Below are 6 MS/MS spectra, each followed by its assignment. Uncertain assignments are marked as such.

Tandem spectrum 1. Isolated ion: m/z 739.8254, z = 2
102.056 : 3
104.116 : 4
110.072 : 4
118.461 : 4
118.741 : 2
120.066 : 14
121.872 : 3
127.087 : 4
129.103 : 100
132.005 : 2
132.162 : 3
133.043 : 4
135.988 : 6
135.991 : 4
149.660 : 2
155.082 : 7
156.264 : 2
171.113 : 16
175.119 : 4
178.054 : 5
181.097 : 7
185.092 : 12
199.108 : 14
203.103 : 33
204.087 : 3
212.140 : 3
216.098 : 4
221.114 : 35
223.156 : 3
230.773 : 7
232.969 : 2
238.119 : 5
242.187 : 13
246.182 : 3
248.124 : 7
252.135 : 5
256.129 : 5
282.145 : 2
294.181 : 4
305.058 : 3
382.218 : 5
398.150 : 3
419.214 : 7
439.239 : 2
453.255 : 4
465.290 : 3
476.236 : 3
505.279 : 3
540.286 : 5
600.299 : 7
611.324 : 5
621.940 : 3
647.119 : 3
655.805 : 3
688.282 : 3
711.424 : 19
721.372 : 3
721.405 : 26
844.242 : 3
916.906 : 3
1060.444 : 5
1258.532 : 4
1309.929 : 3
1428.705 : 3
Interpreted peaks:
120.066	y1 +T
221.114	y2 +T
419.214	y4 +PT
476.236	y5 +G
242.187	b2 +LK
600.299	b5 +END
1060.444	b9
1258.532	b11 +PT
102.056	y1-H2O
203.103	y2-H2O
238.119	int GPT-H2O
256.129	int GPT
133.043	imm(C(cam))
Best match: LKENDENC[Carbamidomethyl]GPTTT
Confidence in the match: 99%
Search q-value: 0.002

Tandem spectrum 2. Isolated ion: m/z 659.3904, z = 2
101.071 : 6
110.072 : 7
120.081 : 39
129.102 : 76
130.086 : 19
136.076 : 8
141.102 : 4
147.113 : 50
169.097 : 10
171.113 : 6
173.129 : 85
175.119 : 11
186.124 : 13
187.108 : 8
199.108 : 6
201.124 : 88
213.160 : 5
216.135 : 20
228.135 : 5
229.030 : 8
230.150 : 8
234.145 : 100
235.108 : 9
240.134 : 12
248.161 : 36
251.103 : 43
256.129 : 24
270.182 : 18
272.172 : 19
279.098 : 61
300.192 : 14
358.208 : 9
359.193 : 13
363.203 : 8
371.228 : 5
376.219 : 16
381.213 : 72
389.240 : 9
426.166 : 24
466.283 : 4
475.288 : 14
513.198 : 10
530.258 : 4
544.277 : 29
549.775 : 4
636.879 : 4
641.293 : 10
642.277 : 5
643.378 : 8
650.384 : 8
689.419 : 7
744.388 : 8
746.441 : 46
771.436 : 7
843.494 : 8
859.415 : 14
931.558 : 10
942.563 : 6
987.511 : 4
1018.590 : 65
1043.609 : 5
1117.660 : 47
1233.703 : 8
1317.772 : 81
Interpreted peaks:
147.113	y1 +K
248.161	y2 +T
376.219	y3 +Q
475.288	y4 +V
689.419	y6 +TL
746.441	y7 +G
931.558	y8 +K[Carbamidomethyl]
466.283	y8++
1018.590	y9 +S
1117.660	y10 +V
201.124	b2 +SL
300.192	b3 +V
843.494	b8
942.563	b9 +V
129.102	y1-H2O
130.086	y1-NH3
230.150	y2-H2O
358.208	y3-H2O
359.193	y3-NH3
173.129	a2
650.384	p-H2O++
1317.772	p
371.228	int GTLV
101.071	imm(Q)
Best match: SLVSK[Carbamidomethyl]GTLVQTK
Confidence in the match: 90%
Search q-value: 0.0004

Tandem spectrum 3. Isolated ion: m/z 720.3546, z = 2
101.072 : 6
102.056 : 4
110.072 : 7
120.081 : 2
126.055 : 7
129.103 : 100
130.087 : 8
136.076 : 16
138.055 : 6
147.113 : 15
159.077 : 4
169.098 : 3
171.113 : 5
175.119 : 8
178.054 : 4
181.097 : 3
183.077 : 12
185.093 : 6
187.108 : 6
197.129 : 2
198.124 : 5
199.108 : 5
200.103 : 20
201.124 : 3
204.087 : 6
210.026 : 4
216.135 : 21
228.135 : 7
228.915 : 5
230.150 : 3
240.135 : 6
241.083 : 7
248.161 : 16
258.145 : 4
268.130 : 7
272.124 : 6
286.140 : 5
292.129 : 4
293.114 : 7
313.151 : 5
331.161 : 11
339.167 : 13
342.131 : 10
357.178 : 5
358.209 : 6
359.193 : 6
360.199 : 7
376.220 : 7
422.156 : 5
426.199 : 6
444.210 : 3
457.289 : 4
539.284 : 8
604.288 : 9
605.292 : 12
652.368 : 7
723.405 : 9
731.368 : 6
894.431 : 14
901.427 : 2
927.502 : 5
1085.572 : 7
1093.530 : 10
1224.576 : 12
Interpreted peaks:
147.113	y1 +K
248.161	y2 +T
376.220	y3 +Q
539.284	y4 +Y
652.368	y5 +L
723.405	y6 +A
1224.576	y10
216.135	b2 +SK
331.161	b3 +D
901.427	b8
129.103	y1-H2O
130.087	y1-NH3
230.150	y2-H2O
358.209	y3-H2O
359.193	y3-NH3
198.124	b2-H2O
199.108	b2-NH3
313.151	b3-H2O
444.210	int KDEA
101.072	imm(Q)
102.056	imm(E)
136.076	imm(Y)
Best match: SKDEAE[Carbamidomethyl]ALYQTK
Confidence in the match: 35%
Not ruled out: SKDE[Carbamidomethyl]AEALYQTK (35%)
Positional isomers that this scan does not fully resolve.

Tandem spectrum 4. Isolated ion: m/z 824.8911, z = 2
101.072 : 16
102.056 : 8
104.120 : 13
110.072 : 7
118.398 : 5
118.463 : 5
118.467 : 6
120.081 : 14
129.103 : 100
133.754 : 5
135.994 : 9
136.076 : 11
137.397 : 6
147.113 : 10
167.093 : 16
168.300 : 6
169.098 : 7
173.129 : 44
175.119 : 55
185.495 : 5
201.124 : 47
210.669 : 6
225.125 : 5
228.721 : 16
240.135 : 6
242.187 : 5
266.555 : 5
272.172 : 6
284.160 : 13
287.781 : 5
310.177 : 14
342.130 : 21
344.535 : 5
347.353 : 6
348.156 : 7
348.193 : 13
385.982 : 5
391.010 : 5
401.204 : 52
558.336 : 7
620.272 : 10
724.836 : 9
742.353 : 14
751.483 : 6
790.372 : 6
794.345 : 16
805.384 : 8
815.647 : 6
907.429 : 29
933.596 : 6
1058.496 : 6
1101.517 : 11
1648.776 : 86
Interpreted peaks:
175.119	y1 +R
794.345	y6
907.429	y7 +I
1101.517	y8 +H[Carbamidomethyl]
724.836	y11++ +FAE
201.124	b2 +TV
348.193	b3 +F
742.353	b6 +AEH[Carbamidomethyl]
173.129	a2
1648.776	p
348.156	int FAE
102.056	imm(E)
110.072	imm(H)
120.081	imm(F)
Best match: TVFAEH[Carbamidomethyl]ISDEC[Carbamidomethyl]KR
Confidence in the match: 70%

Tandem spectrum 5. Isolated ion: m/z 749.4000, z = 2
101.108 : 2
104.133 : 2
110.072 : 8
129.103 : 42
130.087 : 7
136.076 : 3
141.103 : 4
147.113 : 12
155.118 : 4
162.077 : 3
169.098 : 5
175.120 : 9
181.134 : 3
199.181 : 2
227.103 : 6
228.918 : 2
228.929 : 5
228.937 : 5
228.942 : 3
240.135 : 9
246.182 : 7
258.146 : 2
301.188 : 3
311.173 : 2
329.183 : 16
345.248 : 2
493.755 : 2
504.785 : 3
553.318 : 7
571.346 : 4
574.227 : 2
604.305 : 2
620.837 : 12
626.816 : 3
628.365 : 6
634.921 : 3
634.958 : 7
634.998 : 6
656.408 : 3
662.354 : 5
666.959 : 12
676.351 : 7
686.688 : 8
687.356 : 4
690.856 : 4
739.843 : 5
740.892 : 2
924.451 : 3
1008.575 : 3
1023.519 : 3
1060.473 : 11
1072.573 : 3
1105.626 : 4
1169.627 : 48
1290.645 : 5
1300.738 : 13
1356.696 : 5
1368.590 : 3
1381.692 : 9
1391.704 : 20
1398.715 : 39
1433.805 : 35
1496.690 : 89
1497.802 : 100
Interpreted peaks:
147.113	y1 +K
246.182	y2 +V
345.248	y3 +V
571.346	y5 +PE
1072.573	y9
1169.627	y10 +P
620.837	y11++ +A
258.146	b2 +KE
329.183	b3 +A
626.816	b11++
676.351	b12++ +V
129.103	y1-H2O
130.087	y1-NH3
1008.575	y9-CH4SO
1105.626	y10-CH4SO
240.135	b2-H2O
311.173	b3-H2O
101.108	a1
301.188	a3
740.892	p-NH3++
1497.802	p
Best match: KEAPPM[Oxidation]EKPEVVK
Confidence in the match: 70%

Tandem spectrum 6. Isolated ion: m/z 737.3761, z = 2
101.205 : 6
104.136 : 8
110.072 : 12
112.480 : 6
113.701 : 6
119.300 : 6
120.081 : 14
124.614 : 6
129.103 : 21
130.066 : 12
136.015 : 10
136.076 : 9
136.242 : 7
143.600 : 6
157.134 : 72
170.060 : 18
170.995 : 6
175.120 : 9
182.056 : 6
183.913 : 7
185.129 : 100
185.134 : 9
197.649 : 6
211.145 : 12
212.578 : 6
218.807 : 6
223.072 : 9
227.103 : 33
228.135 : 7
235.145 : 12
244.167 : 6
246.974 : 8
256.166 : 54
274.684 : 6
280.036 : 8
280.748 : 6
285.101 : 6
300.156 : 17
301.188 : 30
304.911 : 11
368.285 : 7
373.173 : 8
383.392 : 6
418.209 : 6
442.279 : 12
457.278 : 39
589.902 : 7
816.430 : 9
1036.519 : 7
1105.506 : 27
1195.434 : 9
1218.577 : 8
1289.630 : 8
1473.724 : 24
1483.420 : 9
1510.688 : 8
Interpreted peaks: none made
Best match: no reliable match

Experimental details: The analysed material came from Mus musculus. The peptides come from proteins digested with trypsin. What were the spectra measured on? Q Exactive HF. Multiply charged fragments may be listed at their singly charged m/z, since the data were charge-deconvoluted.